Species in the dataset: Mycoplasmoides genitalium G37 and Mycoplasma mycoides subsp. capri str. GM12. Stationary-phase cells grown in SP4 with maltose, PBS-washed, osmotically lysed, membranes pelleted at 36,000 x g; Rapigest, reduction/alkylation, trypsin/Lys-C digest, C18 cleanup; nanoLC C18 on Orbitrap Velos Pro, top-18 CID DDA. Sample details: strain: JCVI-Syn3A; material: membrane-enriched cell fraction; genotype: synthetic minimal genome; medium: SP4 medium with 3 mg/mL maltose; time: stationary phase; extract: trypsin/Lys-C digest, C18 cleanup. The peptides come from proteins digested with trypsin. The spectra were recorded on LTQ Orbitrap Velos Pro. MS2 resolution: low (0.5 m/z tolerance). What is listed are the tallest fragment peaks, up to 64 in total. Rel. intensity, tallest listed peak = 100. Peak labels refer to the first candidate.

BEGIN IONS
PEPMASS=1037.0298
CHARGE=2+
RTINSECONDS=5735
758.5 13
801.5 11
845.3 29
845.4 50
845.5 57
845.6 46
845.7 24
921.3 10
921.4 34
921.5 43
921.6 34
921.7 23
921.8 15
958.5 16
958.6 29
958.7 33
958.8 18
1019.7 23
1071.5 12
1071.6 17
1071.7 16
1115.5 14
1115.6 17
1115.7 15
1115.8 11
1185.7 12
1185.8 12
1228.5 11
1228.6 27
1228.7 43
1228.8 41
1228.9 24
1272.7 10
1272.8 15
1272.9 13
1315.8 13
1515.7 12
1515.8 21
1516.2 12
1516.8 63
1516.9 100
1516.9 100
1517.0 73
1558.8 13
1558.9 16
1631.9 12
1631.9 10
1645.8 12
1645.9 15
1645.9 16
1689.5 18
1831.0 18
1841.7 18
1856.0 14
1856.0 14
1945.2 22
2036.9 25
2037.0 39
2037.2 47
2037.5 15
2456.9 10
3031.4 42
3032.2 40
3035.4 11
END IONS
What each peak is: 758.5: y(7), 845.5: y(8) +S, 958.7: y(9) +I, 1071.6: y(10) +L, 1185.7: y(11) +N, 1272.8: y(12) +S, 1516.9: y(14) +PF, 1631.9: y(15) +D, 1945.2: y(18) +IEA, 801.5: b(8), 1115.6: b(11) +SNL, 1228.7: b(12) +I, 1315.8: b(13) +S, 1558.9: b(15) +NE, 1645.9: b(16) +S, 1856.0: b(18) +PI
Proposed peptide: GAIEADPFSNLISNESPIAK 90%
Modifications: none; Formula: C91H145N23O32; Backbone bonds with an ion: 12 of 19; Protein: Transcription elongation factor GreA (greA, Q6MTU9); Protein positions: 110-129; Observed mass: 2072.045 Da; Residues the ladder does not order: G1-A2, I3-A5, P7-F8, N14-E15, P17-I18, A19-K20